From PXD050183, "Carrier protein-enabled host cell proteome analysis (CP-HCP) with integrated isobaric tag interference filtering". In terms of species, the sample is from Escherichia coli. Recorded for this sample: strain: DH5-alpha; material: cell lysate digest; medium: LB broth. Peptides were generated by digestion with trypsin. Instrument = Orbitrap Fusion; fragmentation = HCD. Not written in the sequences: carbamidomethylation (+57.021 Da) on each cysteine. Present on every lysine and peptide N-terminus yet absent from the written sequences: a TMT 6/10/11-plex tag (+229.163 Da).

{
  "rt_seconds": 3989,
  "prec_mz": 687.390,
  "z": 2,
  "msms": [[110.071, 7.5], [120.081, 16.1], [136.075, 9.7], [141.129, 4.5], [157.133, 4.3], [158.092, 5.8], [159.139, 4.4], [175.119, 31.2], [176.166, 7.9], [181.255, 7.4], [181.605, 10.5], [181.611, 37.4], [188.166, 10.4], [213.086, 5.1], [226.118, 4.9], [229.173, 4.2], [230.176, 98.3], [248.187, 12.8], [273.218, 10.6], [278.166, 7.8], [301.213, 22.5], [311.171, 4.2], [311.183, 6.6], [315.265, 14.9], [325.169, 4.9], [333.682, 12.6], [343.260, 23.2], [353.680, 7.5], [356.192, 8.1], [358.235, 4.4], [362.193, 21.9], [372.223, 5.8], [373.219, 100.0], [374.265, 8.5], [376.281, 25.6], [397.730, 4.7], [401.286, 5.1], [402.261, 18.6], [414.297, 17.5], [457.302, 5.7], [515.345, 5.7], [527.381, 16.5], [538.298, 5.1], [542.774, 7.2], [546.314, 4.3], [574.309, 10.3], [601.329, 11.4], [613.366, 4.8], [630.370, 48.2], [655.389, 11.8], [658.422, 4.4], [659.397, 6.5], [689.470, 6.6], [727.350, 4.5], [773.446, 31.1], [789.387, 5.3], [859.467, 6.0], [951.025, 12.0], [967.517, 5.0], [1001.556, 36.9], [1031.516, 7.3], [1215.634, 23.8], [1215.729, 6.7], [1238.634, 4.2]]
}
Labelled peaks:
y1 +R: 175.12
y3 +PT: 373.22
y5 +ID: 601.33
y9: 1031.52
b1 +I: 343.26
b2 +A: 414.30
b3 +L: 527.38
b4 +M: 658.42
b5 +D: 773.45
b7 +ID: 1001.56
y1-17: 158.09
y3-17: 356.19
a1: 315.27
Leading candidate: IALMDIDPTR, probability 99%
Modifications: only the fixed ones | Monoisotopic mass: 1372.7587 Da | Bond coverage: 7 of 9 | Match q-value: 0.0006 | From protein: Alpha-galactosidase (melA, P06720) | Organism: Escherichia coli | Order not shown by the fragments: I6-D7, P8-T9